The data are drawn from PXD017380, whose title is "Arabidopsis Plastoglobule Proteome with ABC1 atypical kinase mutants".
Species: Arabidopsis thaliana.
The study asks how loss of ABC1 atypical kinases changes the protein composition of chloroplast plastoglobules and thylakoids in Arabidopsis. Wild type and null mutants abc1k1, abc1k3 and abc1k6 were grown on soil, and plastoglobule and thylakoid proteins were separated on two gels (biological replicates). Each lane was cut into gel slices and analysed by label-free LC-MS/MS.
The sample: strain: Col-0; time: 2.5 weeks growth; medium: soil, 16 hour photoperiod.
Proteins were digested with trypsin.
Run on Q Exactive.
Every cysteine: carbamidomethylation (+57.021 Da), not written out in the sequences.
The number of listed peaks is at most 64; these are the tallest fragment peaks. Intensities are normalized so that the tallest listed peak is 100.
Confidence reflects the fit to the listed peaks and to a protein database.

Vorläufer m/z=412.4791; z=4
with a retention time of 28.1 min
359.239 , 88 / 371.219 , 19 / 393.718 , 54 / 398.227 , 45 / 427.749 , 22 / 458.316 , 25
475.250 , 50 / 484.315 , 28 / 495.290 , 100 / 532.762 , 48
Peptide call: LKELVDYGPHPPPGK
Chance of being right: 0.90
PTMs: none
Chemical formula: C77H119N19O21
Theoretical neutral mass: 1645.8828 Da
Share of listed intensity explained: 58%
Backbone bonds with an ion: 5 of 14
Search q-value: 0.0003
Residues whose order the peaks leave open: L1-L4, G8-H10, P11-K15
Identified fragments:
359.239 , 88 "?" / 371.219 , 19 "?" / 393.718 , 54 "y8++" / 398.227 , 45 "?" / 427.749 , 22 "?" / 458.316 , 25 "?"
475.250 , 50 "y9++" / 484.315 , 28 "b4" / 495.290 , 100 "y5" / 532.762 , 48 "y10++"